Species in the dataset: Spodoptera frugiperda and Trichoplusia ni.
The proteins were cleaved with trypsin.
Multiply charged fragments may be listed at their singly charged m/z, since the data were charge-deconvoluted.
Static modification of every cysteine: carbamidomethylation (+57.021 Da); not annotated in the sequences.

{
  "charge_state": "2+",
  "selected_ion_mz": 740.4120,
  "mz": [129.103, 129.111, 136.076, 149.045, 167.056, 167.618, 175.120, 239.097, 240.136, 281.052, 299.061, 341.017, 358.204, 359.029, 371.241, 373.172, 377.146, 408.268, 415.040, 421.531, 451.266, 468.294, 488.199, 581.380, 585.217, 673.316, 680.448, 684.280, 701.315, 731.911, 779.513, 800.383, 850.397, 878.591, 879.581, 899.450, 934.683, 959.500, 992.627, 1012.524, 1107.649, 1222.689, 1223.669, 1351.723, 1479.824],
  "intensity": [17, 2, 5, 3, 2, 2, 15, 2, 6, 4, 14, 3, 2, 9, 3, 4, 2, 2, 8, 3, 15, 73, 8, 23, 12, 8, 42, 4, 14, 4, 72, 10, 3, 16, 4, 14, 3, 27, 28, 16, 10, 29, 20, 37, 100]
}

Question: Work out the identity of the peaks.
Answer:
y(1) +R 175.120
y(3) +PV 371.241
y(4) +P 468.294
y(5) +L 581.380
y(6) +V 680.448
y(7) +V 779.513
y(8) +V 878.591
y(9) +N 992.627
y(10) +D 1107.649
y(11) +D 1222.689
y(12) +E 1351.723
b(3) +KED 373.172
b(4) +D 488.199
b(6) +NV 701.315
b(7) +V 800.383
b(8) +V 899.450
b(9) +L 1012.524
y(4)-NH3 451.266
b(2)-H2O 240.136
b(5)-NH3 585.217
b(6)-NH3 684.280
a(6) 673.316
prec-NH3^2 731.911
prec 1479.824

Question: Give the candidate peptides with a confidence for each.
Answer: KEDDNVVVLPPVR (prob. 99%)